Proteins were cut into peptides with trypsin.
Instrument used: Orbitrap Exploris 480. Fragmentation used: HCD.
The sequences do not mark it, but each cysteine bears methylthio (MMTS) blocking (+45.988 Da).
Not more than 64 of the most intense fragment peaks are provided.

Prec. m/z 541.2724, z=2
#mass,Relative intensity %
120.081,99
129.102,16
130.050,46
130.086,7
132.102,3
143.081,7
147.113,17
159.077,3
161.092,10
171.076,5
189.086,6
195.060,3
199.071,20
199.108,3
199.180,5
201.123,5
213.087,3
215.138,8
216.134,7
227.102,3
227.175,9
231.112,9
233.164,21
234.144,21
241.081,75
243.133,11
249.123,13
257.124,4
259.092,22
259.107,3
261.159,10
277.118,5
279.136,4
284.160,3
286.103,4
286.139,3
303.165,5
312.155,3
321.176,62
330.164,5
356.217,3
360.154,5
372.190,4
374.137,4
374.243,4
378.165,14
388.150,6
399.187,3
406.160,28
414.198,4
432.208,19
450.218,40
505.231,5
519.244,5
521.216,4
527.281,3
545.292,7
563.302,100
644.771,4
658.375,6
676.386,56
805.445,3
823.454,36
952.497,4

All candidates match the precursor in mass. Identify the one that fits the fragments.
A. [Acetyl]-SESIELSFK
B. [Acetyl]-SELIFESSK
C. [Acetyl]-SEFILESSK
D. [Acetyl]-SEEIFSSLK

C = [Acetyl]-SEFILESSK. Match counts for b and y ions: 5 for A, 8 for B, 12 for C and 5 for D.

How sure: 0.99
Assignments: y1 at 147.11; y2 at 234.14; y3 at 321.18; y4 at 450.22; y5 at 563.30; y6 at 676.39; y7 at 823.45; y8 at 952.50; b1 at 130.05; b2 at 259.09; b3 at 406.16; b4 at 519.24; y1-H2O at 129.10; y1-NH3 at 130.09; y2-H2O at 216.13; y3-H2O at 303.17; y4-H2O at 432.21; y5-H2O at 545.29; y6-H2O at 658.38; y7-H2O at 805.45; b2-H2O at 241.08; b3-H2O at 388.15; a3 at 378.17; internal-IL-CO at 199.18; internal-LE-CO at 215.14; internal-IL at 227.18; internal-FI-CO at 233.16; internal-LE at 243.13; internal-EF-CO at 249.12; internal-EF-H2O at 259.11; internal-FI at 261.16; internal-EF at 277.12; internal-LES-H2O at 312.16; internal-LES at 330.16; internal-ILE at 356.22; internal-FIL at 374.24; imm(F) at 120.08